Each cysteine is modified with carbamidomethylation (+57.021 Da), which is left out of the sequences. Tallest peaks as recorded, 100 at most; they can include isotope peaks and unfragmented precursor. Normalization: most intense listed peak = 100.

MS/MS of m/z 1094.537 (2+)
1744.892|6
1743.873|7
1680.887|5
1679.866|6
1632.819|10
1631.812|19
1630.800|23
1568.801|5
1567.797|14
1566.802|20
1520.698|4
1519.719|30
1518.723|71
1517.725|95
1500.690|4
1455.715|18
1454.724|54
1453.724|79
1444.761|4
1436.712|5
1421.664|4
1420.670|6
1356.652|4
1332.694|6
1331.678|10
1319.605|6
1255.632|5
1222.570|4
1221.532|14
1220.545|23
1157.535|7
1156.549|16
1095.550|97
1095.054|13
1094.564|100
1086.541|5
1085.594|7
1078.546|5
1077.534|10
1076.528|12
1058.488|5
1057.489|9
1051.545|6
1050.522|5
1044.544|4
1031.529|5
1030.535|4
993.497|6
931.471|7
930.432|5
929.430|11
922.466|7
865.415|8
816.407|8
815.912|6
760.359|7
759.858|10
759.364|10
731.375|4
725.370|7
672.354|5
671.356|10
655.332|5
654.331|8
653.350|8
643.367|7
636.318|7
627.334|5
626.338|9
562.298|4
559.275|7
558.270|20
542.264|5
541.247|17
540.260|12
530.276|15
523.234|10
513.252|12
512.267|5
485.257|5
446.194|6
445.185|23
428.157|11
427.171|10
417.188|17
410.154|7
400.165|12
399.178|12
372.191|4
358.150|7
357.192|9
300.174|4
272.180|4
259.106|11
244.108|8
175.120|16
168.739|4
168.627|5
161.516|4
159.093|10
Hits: {"SNGWILPTVYQGM[+15.9949]YNATTR": 0.99}
PTMs: oxidation on M13
Chemical formula: C97H146N26O30S
Theoretical neutral mass: 2187.0419 Da
Share of listed intensity explained: 60%
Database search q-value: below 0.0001
Organism: Homo sapiens
Residues the ladder does not order: S1-G3, G12-M13, N15-T18
Interpreted peaks:
  175.120 y1+
  562.298 y5+
  725.370 y6+
  929.430 y8+
  1057.489 y9+
  1220.545 y10+
  1319.605 y11+
  1420.670 y12+
  1517.725 y13+
  759.364 y13++
  1630.800 y14+
  815.912 y14++
  1743.873 y15+
  259.106 b3+
  445.185 b4+
  558.270 b5+
  671.356 b6+
  1156.549 y10-CH4SO+
  1453.724 y13-CH4SO+
  1500.690 y13-NH3+
  1566.802 y14-CH4SO+
  427.171 b4-H2O+
  428.157 b4-NH3+
  540.260 b5-H2O+
  541.247 b5-NH3+
  653.350 b6-H2O+
  654.331 b6-NH3+
  417.188 a4+
  530.276 a5+
  244.108 int(GW)
  272.180 int(WI-CO)
  300.174 int(WI)
  357.192 int(GWI)
  159.093 immonium W
  559.275 b5+ iso1
  655.332 b6-NH3+ iso1
  672.354 b6+ iso1
  816.407 y14++ iso1
  930.432 y8+ iso1
  1058.488 y9+ iso1
  1421.664 y12+ iso1
  1454.724 y13-CH4SO+ iso1
  1455.715 y13-CH4SO+ iso2
  1518.723 y13+ iso1
  1519.719 y13+ iso2
  1567.797 y14-CH4SO+ iso1
  1568.801 y14-CH4SO+ iso2
  1631.812 y14+ iso1
  1632.819 y14+ iso2

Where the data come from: Organism of origin: Homo sapiens. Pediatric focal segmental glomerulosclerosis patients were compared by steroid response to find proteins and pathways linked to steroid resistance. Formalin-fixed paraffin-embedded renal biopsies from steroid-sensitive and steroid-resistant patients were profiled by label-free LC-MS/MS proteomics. Sample conditions: material: kidney biopsy, formalin-fixed paraffin-embedded; clinical group: focal segmental glomerulosclerosis (children). Peptides were generated by digestion with trypsin. Instrument used: Q Exactive HF. Fragmentation used: HCD.